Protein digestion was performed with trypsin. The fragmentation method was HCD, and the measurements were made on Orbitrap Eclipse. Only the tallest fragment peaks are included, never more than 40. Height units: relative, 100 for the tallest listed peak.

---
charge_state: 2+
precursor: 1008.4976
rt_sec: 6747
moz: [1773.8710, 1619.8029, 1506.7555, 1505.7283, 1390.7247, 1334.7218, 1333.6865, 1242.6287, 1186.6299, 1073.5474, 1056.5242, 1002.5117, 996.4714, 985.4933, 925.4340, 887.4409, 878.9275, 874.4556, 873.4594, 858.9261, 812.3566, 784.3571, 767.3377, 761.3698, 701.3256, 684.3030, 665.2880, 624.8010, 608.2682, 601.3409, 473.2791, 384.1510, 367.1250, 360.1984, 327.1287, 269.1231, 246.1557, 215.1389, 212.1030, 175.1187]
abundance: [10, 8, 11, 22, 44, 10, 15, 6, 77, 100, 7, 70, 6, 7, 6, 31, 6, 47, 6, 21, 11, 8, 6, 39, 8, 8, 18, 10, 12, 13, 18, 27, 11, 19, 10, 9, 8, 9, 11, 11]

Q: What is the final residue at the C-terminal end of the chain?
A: R, arginine.

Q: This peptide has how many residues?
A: Length: 18 residues.

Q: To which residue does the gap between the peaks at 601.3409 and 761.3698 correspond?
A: The peaks are 160.0289 apart, matching cysteine (C) with carbamidomethylation with residue mass 160.0306.

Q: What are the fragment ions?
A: 175.1187 y1, 212.1030 int PN, 215.1389 a2, 246.1557 y2, 269.1231 int GPN, 327.1287 int PND, 360.1984 y3, 384.1510 int GPND, 473.2791 y4, 601.3409 y5, 608.2682 b6-H2O, 665.2880 b7-H2O, 761.3698 y6, 812.3566 b8-H2O, 858.9261 y15++, 874.4556 y7, 878.9275 y16-NH3++, 887.4409 y16++, 925.4340 b9-H2O, 985.4933 y8-NH3, 996.4714 b10-H2O, 1002.5117 y8, 1056.5242 y9-NH3, 1073.5474 y9, 1186.6299 y10, 1390.7247 y12, 1619.8029 y14, 1773.8710 y16

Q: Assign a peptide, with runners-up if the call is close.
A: EIGPNDGFLAQLC(cam)QLNAR
Probability correct: 0.99

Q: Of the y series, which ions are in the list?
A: y1, y2, y3, y4, y5, y6, y7, y8, y9, y10, y12, y14, y15 and y16.

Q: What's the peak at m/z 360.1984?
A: The ion observed at m/z 360.1984 is y3. It represents the last 3 residues (NAR), charge 1+.